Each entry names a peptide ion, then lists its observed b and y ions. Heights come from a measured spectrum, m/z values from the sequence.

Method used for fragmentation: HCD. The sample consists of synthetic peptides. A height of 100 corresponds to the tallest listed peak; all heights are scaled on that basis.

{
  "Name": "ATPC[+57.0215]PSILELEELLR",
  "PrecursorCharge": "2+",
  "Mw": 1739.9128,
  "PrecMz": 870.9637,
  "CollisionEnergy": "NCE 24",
  "peaks": [[173.092, 2, "b2"], [175.119, 1, "y1"], [430.175, 3, "b4"], [530.330, 1, "y4"], [656.380, 4, "y11(2+)"], [736.395, 3, "y12(2+)"], [772.456, 3, "y6"], [784.921, 100, "y13(2+)"], [835.445, 1, "y14(2+)"], [840.428, 2, "b8"], [901.499, 4, "y7"], [1014.583, 7, "y8"], [1127.667, 1, "y9"], [1311.752, 34, "y11"], [1471.782, 1, "y12"], [1568.835, 3, "y13"]]
}

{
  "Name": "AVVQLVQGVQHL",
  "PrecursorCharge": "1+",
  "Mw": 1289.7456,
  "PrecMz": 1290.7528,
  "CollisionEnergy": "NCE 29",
  "peaks": [[171.113, 7, "b2"], [269.161, 34, "y2"], [270.181, 7, "b3"], [397.219, 25, "y3"], [398.240, 33, "b4"], [496.288, 14, "y4"], [511.324, 84, "b5"], [553.309, 100, "y5"], [610.392, 59, "b6"], [681.368, 49, "y6"], [738.451, 24, "b7"], [780.436, 46, "y7"], [795.472, 58, "b8"], [893.520, 27, "y8"], [894.541, 68, "b9"], [1021.579, 14, "y9"], [1022.599, 20, "b10"], [1120.647, 16, "y10"], [1159.658, 62, "b11"]]
}

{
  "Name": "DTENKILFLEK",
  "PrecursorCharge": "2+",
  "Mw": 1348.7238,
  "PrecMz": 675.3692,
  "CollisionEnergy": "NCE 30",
  "peaks": [[147.113, 100, "y1"], [217.082, 33, "b2"], [276.155, 83, "y2"], [346.124, 14, "b3"], [389.239, 61, "y3"], [460.167, 18, "b4"], [481.253, 4, "b8(2+)"], [502.811, 24, "y8(2+)"], [536.308, 68, "y4"], [537.795, 3, "b9(2+)"], [567.332, 25, "y9(2+)"], [588.262, 20, "b5"], [617.856, 83, "y10(2+)"], [649.392, 70, "y5"], [701.346, 56, "b6"], [762.476, 78, "y6"], [814.430, 48, "b7"], [890.571, 32, "y7"], [961.499, 50, "b8"], [1004.614, 44, "y8"], [1074.583, 32, "b9"], [1133.656, 22, "y9"], [1203.626, 19, "b10"]]
}

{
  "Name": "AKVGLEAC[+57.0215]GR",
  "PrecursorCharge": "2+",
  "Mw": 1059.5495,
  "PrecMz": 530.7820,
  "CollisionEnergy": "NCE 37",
  "peaks": [[175.119, 6, "y1"], [200.139, 35, "b2"], [232.140, 4, "y2"], [299.208, 16, "b3"], [356.229, 2, "b4"], [392.171, 3, "y3"], [463.208, 22, "y4"], [495.263, 7, "y9(2+)"], [592.251, 22, "y5"], [705.335, 13, "y6"], [762.356, 100, "y7"], [861.425, 92, "y8"], [886.445, 2, "b9"]]
}